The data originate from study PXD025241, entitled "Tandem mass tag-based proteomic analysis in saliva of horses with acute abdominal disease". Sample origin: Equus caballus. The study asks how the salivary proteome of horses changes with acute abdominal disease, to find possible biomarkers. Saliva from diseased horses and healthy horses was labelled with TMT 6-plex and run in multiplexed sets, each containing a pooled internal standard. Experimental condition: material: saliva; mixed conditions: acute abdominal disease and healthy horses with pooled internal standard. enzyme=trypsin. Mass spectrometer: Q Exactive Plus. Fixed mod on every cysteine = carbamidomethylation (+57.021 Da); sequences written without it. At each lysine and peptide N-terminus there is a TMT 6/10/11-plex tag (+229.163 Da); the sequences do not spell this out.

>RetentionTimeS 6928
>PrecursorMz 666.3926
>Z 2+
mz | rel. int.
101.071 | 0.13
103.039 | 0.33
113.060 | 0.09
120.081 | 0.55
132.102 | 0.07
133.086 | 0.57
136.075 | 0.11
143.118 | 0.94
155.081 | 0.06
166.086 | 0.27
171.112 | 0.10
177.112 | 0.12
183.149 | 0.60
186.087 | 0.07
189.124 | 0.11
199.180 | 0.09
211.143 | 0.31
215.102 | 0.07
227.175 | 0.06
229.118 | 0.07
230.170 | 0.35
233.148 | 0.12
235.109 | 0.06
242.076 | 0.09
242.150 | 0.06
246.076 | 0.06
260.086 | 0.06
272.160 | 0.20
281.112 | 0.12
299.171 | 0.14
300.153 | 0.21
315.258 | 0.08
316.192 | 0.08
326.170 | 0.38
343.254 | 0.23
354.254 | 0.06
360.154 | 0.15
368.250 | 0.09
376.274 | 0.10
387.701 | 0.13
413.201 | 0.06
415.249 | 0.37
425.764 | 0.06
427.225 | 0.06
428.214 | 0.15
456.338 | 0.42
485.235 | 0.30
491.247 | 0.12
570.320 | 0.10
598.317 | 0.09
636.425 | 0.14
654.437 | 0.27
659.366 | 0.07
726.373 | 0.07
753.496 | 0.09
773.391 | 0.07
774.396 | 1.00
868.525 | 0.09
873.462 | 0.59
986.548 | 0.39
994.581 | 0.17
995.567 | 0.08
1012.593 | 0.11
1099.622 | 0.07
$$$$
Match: GQPFDVLIIT [very high]
Modifications: only the fixed ones
Precursor mass error: +0.5 ppm
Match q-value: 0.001
Measured neutral mass: 1330.771 Da
Termini: one end was not made by the enzyme
Peak annotations: 101.071: Imm-Q, 120.081: Imm-F, 230.170: intact tag, 233.148: y2, 360.154: int PFD, 415.249: b2, 659.366: b4, 774.396: b5, 873.462: b6, 986.548: b7, 1099.622: b8